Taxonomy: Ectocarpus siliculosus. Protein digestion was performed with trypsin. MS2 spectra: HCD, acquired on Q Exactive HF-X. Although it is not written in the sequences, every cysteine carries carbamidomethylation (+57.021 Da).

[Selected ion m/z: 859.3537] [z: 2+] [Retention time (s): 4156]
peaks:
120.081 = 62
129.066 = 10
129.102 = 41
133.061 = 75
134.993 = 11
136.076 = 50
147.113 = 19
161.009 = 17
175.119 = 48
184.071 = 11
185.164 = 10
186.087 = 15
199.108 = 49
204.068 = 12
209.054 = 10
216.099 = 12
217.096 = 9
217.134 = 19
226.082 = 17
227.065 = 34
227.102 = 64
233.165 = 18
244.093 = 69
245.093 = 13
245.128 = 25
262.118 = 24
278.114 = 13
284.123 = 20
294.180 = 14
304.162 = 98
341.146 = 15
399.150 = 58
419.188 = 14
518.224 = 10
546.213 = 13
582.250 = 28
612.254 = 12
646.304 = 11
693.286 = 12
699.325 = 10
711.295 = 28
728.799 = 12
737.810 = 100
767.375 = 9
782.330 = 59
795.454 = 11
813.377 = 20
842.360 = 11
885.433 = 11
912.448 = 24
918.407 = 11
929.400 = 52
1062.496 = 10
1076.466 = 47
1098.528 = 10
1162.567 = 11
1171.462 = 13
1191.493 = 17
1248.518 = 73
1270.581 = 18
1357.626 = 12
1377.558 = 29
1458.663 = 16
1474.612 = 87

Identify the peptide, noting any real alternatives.
DQPEGDFFAEYDER
Match confidence: 99%

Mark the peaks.
120.08  Imm-F
136.08  Imm-Y
175.12  y1
199.11  int(PE-CO)
216.10  a2
226.08  b2-H2O
227.07  b2-NH3
227.10  int(PE)
244.09  b2
284.12  int(PEG)
304.16  y2
341.15  b3
399.15  int(PEGD)
419.19  y3
582.25  y4
693.29  y5-H2O
711.30  y5
728.80  y12-H2O^2
737.81  y12^2
782.33  y6
929.40  y7
1076.47  y8
1191.49  y9
1248.52  y10
1377.56  y11
1474.61  y12

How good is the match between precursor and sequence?
+1.4 ppm, based on a calculated m/z of 859.3525.